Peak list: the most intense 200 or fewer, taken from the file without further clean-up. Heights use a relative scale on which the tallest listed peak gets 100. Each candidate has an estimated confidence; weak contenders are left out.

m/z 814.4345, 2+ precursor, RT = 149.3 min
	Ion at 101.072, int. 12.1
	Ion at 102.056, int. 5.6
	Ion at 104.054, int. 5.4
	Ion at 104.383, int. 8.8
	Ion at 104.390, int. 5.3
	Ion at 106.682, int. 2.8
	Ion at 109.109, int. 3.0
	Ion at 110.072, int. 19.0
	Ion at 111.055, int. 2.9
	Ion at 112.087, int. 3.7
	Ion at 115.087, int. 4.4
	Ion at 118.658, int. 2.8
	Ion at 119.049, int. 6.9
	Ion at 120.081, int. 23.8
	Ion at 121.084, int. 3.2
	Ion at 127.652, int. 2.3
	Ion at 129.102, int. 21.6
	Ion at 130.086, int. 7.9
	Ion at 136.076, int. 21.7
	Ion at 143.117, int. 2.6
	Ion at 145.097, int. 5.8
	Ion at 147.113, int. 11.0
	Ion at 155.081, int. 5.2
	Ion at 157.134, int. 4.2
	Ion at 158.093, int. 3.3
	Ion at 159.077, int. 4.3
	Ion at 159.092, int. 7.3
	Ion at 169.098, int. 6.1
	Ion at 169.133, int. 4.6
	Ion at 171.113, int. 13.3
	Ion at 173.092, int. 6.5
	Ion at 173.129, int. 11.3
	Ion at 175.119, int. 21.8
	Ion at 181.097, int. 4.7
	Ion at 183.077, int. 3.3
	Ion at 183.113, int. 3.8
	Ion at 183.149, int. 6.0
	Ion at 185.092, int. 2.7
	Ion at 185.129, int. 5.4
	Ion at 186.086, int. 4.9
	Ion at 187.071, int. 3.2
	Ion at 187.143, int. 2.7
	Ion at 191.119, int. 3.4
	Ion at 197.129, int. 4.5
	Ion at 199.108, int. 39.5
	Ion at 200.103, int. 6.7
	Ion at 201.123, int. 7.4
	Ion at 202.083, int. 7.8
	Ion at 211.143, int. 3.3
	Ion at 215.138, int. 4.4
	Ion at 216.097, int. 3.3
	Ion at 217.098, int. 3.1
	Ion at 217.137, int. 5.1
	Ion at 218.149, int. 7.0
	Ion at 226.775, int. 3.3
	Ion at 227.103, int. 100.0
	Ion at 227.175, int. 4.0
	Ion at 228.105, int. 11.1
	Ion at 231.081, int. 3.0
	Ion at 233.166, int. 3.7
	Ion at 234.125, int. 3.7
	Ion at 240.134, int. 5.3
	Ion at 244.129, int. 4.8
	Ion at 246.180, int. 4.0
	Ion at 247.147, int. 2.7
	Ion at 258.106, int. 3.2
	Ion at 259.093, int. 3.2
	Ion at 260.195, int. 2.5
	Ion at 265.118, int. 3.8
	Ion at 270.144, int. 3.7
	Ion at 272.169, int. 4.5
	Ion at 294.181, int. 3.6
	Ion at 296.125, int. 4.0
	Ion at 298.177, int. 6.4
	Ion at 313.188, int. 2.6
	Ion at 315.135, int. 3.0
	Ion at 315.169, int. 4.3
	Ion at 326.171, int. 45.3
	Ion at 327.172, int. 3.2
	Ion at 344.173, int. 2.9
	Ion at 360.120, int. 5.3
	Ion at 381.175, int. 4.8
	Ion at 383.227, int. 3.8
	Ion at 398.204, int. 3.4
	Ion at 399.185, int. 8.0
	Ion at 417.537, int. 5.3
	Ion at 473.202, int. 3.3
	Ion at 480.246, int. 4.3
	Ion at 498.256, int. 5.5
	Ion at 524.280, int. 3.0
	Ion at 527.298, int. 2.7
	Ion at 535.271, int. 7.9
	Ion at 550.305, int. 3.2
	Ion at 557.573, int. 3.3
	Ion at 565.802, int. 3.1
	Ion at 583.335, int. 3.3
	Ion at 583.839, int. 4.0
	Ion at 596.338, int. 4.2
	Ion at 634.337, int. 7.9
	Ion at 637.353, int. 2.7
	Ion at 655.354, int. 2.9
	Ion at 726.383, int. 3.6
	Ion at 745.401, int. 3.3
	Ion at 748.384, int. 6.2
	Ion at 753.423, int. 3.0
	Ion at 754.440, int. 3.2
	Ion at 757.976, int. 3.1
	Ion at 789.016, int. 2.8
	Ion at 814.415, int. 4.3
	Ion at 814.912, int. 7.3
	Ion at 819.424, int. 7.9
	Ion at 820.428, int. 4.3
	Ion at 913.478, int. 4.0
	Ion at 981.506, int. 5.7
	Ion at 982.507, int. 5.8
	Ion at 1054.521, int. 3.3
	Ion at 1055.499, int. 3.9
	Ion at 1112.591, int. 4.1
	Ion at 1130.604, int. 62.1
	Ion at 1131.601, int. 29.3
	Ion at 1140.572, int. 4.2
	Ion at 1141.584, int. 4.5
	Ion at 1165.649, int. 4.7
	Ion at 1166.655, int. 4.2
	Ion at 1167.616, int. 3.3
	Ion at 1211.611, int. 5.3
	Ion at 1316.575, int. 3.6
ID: TAPEVPTIANVTTDAK
Confidence: 99%
Modifications: none; Formula: C70H118N18O26; Precursor mass error: +4.9 ppm; Intensity explained: 33%; Bond coverage: 10 of 15; Source protein: Outer membrane ligand binding protein (bipA, A0A0R4J8N5); Observed mass: 1626.854 Da; Order not fixed by the main ion series: T1-A2, P6-I8, T12-D14
Assigned peaks: 1130.604 is y11, 326.171 is internal PEV, 1131.601 is y11+i, 129.102 is y1-H2O, 147.113 is y1, 399.185 is b4, 819.424 is y8, 634.337 is y6, 535.271 is y5, 130.086 is y1-NH3, 201.123 is y2-NH3, 218.149 is y2, 173.092 is b2, 298.177 is internal VPT, 748.384 is y7, 145.097 is a2, 102.056 is E immonium, 498.256 is b5, 155.081 is b2-H2O, 381.175 is b4-H2O, 315.169 is y3-H2O, 480.246 is b5-H2O, 820.428 is y8+i, 596.338 is internal PTIANV, 1112.591 is y11-H2O, 383.227 is internal PTIA, 270.144 is b3, 327.172 is internal PEV+i, 565.802 is y11(2+), 637.353 is internal PEVPTI

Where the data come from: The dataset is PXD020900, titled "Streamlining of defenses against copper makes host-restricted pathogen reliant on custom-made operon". This sample is of Bordetella bronchiseptica origin. Sample details: material: cells; medium: Stainer-Scholte medium. Proteolysis: trypsin. The experiment used Q Exactive as its mass spectrometer.